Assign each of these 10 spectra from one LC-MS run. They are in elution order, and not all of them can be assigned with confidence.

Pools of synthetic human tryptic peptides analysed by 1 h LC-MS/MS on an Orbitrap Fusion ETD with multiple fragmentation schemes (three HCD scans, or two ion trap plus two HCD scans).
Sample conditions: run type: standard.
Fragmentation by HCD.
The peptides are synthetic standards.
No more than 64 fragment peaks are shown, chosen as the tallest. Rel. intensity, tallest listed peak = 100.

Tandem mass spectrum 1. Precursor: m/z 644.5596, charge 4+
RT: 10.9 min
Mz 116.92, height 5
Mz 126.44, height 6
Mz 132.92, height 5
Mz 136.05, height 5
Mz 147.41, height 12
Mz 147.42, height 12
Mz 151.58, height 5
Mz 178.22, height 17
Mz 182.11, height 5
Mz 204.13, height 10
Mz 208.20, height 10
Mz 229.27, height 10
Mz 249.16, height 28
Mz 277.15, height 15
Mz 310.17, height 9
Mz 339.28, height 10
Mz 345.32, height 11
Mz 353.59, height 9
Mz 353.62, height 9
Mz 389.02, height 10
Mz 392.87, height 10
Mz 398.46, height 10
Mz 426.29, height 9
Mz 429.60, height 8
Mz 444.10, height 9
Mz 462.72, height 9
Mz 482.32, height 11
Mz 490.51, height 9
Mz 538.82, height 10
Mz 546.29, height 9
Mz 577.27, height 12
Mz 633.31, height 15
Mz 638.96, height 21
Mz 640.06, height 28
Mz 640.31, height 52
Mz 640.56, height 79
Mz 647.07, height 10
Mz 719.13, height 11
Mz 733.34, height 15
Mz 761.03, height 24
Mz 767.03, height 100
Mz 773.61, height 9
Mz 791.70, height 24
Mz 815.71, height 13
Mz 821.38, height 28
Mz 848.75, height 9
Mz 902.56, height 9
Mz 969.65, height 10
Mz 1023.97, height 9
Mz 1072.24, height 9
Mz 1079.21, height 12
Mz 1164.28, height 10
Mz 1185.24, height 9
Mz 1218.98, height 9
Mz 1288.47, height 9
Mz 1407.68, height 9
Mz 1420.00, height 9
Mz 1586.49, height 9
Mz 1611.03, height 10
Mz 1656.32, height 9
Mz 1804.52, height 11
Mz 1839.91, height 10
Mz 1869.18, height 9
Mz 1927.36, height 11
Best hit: LYTDIHTHTHTHSHTHSHVEGK, 0.60
Measured neutral mass: 2574.209 Da
Fragment assignments: [(204.13, "y2"), (249.16, "a2"), (277.15, "b2"), (640.06, "precursor-H2O++++"), (640.31, "precursor-H2O++++ iso1"), (640.56, "precursor-H2O++++ iso2"), (733.34, "y19+++"), (767.03, "y20+++"), (821.38, "y21+++")]

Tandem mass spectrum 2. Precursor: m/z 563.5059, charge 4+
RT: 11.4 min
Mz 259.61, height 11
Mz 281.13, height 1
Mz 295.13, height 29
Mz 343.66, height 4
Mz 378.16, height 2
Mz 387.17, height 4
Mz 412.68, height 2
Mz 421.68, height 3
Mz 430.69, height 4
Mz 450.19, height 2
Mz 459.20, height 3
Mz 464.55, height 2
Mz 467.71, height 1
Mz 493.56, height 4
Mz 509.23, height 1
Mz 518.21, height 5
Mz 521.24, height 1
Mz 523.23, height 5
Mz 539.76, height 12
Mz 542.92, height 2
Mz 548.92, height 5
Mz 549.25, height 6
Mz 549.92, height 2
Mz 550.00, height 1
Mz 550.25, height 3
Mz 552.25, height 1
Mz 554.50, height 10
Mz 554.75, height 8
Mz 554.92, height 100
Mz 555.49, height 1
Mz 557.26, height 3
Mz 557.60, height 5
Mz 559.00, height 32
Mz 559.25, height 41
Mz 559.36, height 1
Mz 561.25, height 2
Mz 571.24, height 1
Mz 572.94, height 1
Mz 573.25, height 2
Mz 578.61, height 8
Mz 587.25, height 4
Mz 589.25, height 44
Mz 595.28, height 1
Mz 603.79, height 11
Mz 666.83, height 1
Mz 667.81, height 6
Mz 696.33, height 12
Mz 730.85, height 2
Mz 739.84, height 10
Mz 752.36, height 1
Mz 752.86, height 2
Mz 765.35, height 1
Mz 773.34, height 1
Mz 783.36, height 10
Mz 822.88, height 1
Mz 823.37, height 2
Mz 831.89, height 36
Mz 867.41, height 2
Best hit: HGHDAAPSSGQQGC(+57.02)SVDRTAGR, 0.90
Bonds covered: 8 of 21 | Measured neutral mass: 2249.994 Da
Fragment assignments: [(259.61, "b5++"), (295.13, "b6++"), (343.66, "b7++"), (378.16, "b8-H2O++"), (387.17, "b8++"), (421.68, "b9-H2O++"), (430.69, "b9++"), (450.19, "b10-H2O++"), (459.20, "b10++"), (464.55, "y13+++"), (493.56, "y14+++"), (518.21, "b5"), (523.23, "b11++"), (539.76, "y10++"), (554.92, "y16+++"), (559.00, "precursor-H2O++++"), (559.25, "precursor-NH3++++"), (561.25, "a6"), (571.24, "b6-H2O"), (578.61, "y17+++"), (587.25, "b12++"), (589.25, "b6"), (603.79, "y11++"), (667.81, "y12++"), (696.33, "y13++"), (739.84, "y14++"), (773.34, "b8"), (783.36, "y15++"), (822.88, "y16-H2O++"), (823.37, "y16-NH3++"), (831.89, "y16++"), (867.41, "y17++")]

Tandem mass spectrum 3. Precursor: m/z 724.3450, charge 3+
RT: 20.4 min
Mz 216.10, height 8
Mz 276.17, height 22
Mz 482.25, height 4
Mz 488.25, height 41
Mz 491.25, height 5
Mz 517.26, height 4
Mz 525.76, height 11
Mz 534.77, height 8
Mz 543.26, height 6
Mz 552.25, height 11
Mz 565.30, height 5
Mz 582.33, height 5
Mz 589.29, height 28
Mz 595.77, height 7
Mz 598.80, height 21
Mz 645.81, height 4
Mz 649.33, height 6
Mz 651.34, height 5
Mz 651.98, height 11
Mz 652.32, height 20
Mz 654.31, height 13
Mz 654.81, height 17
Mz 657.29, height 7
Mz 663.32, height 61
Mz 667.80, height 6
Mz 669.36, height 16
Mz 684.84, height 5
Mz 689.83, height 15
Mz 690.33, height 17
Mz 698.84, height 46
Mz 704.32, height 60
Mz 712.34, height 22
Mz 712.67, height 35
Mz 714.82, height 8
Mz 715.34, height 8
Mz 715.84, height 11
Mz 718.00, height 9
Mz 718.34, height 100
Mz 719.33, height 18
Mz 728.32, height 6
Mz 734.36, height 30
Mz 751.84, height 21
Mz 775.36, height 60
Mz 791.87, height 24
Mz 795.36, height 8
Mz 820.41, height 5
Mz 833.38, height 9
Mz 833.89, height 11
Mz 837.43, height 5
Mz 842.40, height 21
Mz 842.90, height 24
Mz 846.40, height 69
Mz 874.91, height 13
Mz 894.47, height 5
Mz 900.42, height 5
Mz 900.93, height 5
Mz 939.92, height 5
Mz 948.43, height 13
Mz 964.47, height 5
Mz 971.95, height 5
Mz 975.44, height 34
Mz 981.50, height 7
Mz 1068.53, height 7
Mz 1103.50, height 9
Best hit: QDKPLSPAGSSQEAADTPDTR, 0.99
Bonds covered: 15 of 20 | Measured neutral mass: 2170.013 Da
Fragment assignments: [(216.10, "a2"), (276.17, "y2"), (482.25, "b10-H2O++"), (488.25, "y4"), (491.25, "b10++"), (525.76, "b11-H2O++"), (534.77, "b11++"), (552.25, "y10++"), (565.30, "b5-NH3"), (582.33, "b5"), (589.29, "y5"), (595.77, "y11++"), (598.80, "b12++"), (651.34, "b6-H2O"), (654.31, "b13-H2O++"), (654.81, "b13-NH3++"), (663.32, "b13++"), (667.80, "y13++"), (669.36, "b6"), (689.83, "b14-H2O++"), (690.33, "b14-NH3++"), (698.84, "b14++"), (704.32, "y6"), (718.34, "precursor-H2O+++"), (734.36, "b15++"), (751.84, "y15++"), (775.36, "y7"), (791.87, "b16++"), (795.36, "y16++"), (833.38, "b17-H2O++"), (833.89, "b17-NH3++"), (842.40, "b17++"), (842.90, "y17-H2O++"), (846.40, "y8"), (894.47, "b9"), (900.42, "y18++"), (939.92, "b19-NH3++"), (948.43, "b19++"), (964.47, "y19++"), (975.44, "y9"), (981.50, "b10"), (1068.53, "b11"), (1103.50, "y10")]

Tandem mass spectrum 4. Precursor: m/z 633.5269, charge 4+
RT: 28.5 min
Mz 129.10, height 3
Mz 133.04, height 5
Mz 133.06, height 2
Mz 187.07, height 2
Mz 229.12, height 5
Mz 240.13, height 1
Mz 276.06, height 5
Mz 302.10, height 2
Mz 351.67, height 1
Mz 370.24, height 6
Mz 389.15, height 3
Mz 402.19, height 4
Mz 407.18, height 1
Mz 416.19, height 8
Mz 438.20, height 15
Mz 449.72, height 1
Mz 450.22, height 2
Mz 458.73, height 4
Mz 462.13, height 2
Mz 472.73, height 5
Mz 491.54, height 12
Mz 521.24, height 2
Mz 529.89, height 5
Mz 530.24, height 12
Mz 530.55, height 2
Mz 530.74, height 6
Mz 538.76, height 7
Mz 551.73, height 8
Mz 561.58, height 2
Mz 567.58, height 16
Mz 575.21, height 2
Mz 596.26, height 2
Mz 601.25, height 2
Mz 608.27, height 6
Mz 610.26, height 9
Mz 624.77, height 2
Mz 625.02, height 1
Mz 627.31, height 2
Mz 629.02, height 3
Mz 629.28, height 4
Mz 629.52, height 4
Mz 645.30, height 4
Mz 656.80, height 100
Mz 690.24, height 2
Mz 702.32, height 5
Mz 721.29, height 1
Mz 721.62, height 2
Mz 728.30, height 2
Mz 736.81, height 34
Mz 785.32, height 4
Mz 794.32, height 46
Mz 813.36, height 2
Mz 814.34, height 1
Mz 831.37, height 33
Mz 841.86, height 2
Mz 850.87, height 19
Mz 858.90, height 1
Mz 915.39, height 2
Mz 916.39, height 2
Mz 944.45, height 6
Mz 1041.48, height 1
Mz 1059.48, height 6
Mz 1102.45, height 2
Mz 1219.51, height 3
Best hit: KQLC(+57.02)DGELDC(+57.02)PLGEDEEHC(+57.02)VK, 0.99
Bonds covered: 10 of 20 | Measured neutral mass: 2530.078 Da
Fragment assignments: [(129.10, "y1-H2O"), (133.04, "Imm-C(cam)"), (187.07, "GE internal"), (229.12, "LD internal"), (240.13, "b2-NH3"), (276.06, "C(+57.02)D internal"), (302.10, "DGE internal"), (351.67, "b6++"), (370.24, "b3"), (389.15, "LC(+57.02)D internal"), (407.18, "b7-H2O++"), (416.19, "b7++"), (438.20, "y11+++"), (462.13, "C(+57.02)DGE internal"), (472.73, "b8++"), (491.54, "y12+++"), (521.24, "b9-H2O++"), (529.89, "y13+++"), (551.73, "y9++"), (567.58, "y14+++"), (601.25, "b10-H2O++"), (608.27, "y10++"), (610.26, "b10++"), (629.02, "precursor-H2O++++"), (629.28, "precursor-H2O++++ iso1"), (629.52, "precursor-H2O++++ iso2"), (645.30, "b5"), (656.80, "y11++"), (702.32, "b6"), (721.29, "y18+++"), (721.62, "y18+++ iso1"), (728.30, "y12-NH3++"), (736.81, "y12++"), (785.32, "y13-H2O++"), (794.32, "y13++"), (813.36, "b7-H2O"), (814.34, "b7-NH3"), (831.37, "b7"), (841.86, "y14-H2O++"), (850.87, "y14++"), (915.39, "y15++"), (916.39, "y7"), (944.45, "b8"), (1041.48, "b9-H2O"), (1059.48, "b9"), (1102.45, "y9"), (1219.51, "b10")]

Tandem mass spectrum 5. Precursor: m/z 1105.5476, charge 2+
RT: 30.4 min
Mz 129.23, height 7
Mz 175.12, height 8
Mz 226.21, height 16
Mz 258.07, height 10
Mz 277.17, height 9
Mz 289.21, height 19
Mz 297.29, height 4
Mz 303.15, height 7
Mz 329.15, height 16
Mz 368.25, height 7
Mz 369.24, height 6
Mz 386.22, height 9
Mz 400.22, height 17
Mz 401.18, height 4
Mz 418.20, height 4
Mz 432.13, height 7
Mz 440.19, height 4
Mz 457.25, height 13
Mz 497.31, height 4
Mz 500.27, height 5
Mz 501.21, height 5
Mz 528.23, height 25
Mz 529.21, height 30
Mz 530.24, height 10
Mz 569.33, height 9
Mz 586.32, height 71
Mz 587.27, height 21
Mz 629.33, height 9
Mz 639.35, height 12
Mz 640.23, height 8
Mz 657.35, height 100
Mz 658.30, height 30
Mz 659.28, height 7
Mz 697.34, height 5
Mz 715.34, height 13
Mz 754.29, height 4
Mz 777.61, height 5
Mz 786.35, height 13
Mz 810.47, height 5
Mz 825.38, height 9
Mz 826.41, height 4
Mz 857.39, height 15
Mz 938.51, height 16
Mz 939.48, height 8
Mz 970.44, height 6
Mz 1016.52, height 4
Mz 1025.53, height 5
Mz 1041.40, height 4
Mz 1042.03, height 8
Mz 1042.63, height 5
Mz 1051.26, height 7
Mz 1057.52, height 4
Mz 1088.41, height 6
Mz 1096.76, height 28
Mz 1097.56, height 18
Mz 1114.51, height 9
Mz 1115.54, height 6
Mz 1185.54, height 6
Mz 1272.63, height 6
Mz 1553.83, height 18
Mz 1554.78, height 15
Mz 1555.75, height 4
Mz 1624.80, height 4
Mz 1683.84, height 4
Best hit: no confident match
Measured neutral mass: 2209.081 Da

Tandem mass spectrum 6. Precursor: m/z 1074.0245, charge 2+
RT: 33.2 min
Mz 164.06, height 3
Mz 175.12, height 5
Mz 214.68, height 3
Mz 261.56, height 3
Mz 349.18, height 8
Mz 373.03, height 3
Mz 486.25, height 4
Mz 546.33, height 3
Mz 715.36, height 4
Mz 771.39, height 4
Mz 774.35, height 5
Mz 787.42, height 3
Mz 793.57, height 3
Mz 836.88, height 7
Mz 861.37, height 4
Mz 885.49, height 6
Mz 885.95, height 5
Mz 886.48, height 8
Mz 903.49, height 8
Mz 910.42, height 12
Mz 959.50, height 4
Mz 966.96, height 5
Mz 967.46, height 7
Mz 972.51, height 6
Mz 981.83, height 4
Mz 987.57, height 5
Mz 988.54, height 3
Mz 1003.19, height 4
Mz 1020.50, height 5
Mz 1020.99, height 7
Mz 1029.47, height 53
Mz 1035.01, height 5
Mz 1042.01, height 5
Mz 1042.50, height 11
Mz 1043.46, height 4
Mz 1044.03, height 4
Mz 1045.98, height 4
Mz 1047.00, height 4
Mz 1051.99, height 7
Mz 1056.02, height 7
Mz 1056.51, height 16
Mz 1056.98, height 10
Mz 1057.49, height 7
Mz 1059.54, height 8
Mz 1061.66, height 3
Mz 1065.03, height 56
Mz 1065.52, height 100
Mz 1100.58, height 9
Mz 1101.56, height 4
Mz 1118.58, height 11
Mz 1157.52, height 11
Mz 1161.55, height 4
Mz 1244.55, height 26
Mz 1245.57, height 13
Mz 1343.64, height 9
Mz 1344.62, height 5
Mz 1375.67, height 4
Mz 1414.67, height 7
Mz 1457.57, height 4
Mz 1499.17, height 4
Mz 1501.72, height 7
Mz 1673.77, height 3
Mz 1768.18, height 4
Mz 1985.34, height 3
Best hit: LTIFGNSAVSQPASSSNHSSR, 0.99
Bonds covered: 14 of 20 | Measured neutral mass: 2146.034 Da
Fragment assignments: [(175.12, "y1"), (349.18, "y3"), (486.25, "y4"), (774.35, "y7"), (836.88, "y17++"), (861.37, "y8"), (885.49, "b9-H2O"), (886.48, "b9-NH3"), (903.49, "b9"), (910.42, "y18++"), (966.96, "y19++"), (967.46, "y19++ iso1"), (972.51, "b10-H2O"), (1029.47, "y10"), (1065.03, "precursor-H2O++"), (1065.52, "precursor-NH3++"), (1100.58, "b11-H2O"), (1101.56, "b11-NH3"), (1118.58, "b11"), (1157.52, "y11"), (1244.55, "y12"), (1343.64, "y13"), (1414.67, "y14"), (1501.72, "y15")]

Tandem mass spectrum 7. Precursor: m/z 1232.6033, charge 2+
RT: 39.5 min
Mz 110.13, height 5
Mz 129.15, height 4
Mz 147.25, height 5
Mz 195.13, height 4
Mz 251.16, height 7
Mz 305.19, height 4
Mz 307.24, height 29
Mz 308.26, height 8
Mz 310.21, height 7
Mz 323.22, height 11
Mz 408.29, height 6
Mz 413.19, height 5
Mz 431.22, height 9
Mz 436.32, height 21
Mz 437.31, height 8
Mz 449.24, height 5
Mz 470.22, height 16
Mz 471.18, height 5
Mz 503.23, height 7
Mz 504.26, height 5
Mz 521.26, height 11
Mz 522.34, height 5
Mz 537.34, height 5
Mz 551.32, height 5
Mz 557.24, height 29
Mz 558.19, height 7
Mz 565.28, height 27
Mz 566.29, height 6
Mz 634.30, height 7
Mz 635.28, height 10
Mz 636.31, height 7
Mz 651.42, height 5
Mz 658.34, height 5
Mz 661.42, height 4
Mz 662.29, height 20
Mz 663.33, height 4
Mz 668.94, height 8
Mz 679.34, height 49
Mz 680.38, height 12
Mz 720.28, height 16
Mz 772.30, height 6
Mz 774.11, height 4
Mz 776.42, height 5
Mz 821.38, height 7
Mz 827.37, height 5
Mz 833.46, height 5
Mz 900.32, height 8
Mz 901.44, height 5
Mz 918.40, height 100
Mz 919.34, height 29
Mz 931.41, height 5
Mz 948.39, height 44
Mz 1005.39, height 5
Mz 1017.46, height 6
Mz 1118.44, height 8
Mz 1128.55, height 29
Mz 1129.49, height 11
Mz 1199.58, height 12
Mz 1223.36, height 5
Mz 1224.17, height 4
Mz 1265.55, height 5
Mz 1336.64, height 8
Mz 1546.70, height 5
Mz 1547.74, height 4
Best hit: KGHIENPGDGLFAPLPTYSYC(+57.02)K, 0.60
Measured neutral mass: 2463.192 Da
Fragment assignments: [(557.24, "y4"), (679.34, "b6"), (772.30, "PTYSYC(+57.02) internal"), (776.42, "b7"), (918.40, "y7"), (931.41, "b9-NH3"), (1128.55, "y9"), (1199.58, "y10")]

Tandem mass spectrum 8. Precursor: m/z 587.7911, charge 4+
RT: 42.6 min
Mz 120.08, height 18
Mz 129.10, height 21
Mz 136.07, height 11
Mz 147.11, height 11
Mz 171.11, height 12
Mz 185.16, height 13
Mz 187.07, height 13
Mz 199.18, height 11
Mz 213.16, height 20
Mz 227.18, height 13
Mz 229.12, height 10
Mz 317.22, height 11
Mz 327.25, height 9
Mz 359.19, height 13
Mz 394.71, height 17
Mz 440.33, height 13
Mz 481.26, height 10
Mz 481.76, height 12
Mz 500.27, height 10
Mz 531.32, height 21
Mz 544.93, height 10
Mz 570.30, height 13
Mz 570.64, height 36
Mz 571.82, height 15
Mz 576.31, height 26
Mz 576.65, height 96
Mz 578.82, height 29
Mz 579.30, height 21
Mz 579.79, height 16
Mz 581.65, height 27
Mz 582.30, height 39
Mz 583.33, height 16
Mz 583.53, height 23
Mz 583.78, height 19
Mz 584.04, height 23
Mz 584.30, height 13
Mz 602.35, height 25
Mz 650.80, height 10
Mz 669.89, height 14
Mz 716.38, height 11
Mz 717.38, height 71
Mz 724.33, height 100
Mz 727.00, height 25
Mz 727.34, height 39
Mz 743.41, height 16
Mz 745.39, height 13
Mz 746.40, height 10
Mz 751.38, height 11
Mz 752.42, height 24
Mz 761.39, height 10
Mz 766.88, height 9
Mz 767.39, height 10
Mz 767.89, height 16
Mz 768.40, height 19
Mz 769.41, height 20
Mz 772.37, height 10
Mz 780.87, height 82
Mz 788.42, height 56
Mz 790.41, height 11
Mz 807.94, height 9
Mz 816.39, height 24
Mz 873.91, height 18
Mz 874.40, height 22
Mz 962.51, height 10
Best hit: KEELEGQSFHDFIADADVGLK, 0.99
Bonds covered: 11 of 20 | Measured neutral mass: 2347.135 Da
Fragment assignments: [(120.08, "Imm-F"), (129.10, "y1-H2O"), (147.11, "y1"), (171.11, "GL internal"), (187.07, "EG internal"), (317.22, "y3"), (359.19, "y7++"), (394.71, "y8++"), (500.27, "b4"), (531.32, "y5"), (582.30, "y11++"), (583.53, "precursor-NH3++++"), (583.78, "precursor-NH3++++ iso1"), (602.35, "y6"), (650.80, "b11++"), (717.38, "y7"), (724.33, "b12++"), (767.89, "y14++"), (768.40, "y14++ iso1"), (772.37, "b13-NH3++"), (780.87, "b13++"), (788.42, "y8"), (816.39, "b14++"), (873.91, "b15++")]

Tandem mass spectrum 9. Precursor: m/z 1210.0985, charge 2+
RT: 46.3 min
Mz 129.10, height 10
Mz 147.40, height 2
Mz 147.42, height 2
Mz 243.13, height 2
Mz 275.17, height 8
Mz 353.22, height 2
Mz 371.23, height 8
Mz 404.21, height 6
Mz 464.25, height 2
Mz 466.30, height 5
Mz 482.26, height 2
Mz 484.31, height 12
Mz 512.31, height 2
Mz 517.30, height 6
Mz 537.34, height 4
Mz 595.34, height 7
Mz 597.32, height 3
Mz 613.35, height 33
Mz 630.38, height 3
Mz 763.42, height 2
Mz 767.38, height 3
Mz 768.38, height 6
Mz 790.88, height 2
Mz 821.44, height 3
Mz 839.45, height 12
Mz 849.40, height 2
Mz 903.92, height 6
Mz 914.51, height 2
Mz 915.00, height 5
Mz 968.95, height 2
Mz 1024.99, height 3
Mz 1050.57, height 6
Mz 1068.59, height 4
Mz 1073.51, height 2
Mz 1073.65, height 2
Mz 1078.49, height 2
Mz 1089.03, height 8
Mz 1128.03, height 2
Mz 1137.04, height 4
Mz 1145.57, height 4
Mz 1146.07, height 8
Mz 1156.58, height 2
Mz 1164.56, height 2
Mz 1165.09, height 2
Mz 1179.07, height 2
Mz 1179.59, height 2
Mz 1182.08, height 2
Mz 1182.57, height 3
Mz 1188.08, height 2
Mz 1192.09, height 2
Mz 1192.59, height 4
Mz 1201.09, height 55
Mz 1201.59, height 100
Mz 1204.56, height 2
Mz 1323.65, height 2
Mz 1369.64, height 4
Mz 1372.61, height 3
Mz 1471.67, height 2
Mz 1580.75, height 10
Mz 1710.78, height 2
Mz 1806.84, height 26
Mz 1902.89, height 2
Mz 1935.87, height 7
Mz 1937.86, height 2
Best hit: EIKIEPEPC(+57.02)GTDC(+57.02)FLLLEGAK, 0.99
Bonds covered: 13 of 20 | Measured neutral mass: 2418.182 Da
Fragment assignments: [(129.10, "y1-H2O"), (243.13, "b2"), (275.17, "y3"), (353.22, "b3-H2O"), (371.23, "b3"), (404.21, "y4"), (466.30, "b4-H2O"), (484.31, "b4"), (517.30, "y5"), (595.34, "b5-H2O"), (613.35, "b5"), (630.38, "y6"), (790.88, "y14++"), (821.44, "b7-H2O"), (839.45, "b7"), (903.92, "y16++"), (1024.99, "y18++"), (1050.57, "y9"), (1089.03, "y19++"), (1128.03, "b20-H2O++"), (1137.04, "b20++"), (1145.57, "y20++"), (1146.07, "y20++ iso1"), (1201.09, "precursor-H2O++"), (1201.59, "precursor-NH3++"), (1323.65, "y12"), (1369.64, "b12"), (1580.75, "y14"), (1806.84, "y16"), (1902.89, "b16"), (1935.87, "y17")]

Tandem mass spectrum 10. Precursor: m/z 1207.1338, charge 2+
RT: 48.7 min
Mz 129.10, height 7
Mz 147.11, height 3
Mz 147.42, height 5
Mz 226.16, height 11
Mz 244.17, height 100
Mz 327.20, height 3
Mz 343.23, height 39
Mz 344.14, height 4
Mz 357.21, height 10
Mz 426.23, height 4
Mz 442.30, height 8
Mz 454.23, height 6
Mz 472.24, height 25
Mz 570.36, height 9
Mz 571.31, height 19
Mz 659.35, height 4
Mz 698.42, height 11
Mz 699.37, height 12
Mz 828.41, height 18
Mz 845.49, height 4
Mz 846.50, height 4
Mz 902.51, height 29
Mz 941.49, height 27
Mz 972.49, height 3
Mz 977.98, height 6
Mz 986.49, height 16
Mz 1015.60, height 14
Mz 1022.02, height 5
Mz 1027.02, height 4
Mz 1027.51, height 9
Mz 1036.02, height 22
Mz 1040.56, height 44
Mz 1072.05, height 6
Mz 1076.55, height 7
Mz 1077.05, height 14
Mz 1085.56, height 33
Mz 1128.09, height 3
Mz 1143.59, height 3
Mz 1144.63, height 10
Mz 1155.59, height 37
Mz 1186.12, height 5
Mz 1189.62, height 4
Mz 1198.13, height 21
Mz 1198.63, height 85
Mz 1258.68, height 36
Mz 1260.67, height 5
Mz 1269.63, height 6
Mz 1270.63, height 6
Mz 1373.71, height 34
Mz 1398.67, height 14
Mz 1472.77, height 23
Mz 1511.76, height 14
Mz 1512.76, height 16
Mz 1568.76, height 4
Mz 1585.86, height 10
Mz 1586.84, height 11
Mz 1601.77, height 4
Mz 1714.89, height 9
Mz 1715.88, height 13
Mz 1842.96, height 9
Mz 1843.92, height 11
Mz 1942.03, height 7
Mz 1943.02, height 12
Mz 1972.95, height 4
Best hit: KVEDVQELVDNELGFQQVVPK, 0.99
Bonds covered: 18 of 20 | Measured neutral mass: 2412.253 Da
Fragment assignments: [(129.10, "y1-H2O"), (147.11, "y1"), (226.16, "y2-H2O"), (244.17, "y2"), (327.20, "QVV internal"), (343.23, "y3"), (344.14, "VED internal"), (357.21, "b3"), (442.30, "y4"), (454.23, "b4-H2O"), (472.24, "b4"), (570.36, "y5"), (571.31, "b5"), (698.42, "y6"), (699.37, "b6"), (828.41, "b7"), (845.49, "y7"), (902.51, "y8"), (941.49, "b8"), (977.98, "b17-NH3++"), (986.49, "b17++"), (1015.60, "y9"), (1027.02, "b18-H2O++"), (1027.51, "b18-NH3++"), (1036.02, "b18++"), (1040.56, "b9"), (1076.55, "b19-H2O++"), (1077.05, "b19-NH3++"), (1085.56, "b19++"), (1144.63, "y10"), (1155.59, "b10"), (1198.13, "precursor-H2O++"), (1198.63, "precursor-NH3++"), (1258.68, "y11"), (1269.63, "b11"), (1270.63, "b11 iso1"), (1373.71, "y12"), (1398.67, "b12"), (1472.77, "y13"), (1511.76, "b13"), (1512.76, "b13 iso1"), (1568.76, "b14"), (1585.86, "y14"), (1714.89, "y15"), (1842.96, "y16"), (1843.92, "b16"), (1942.03, "y17"), (1943.02, "y17 iso1")]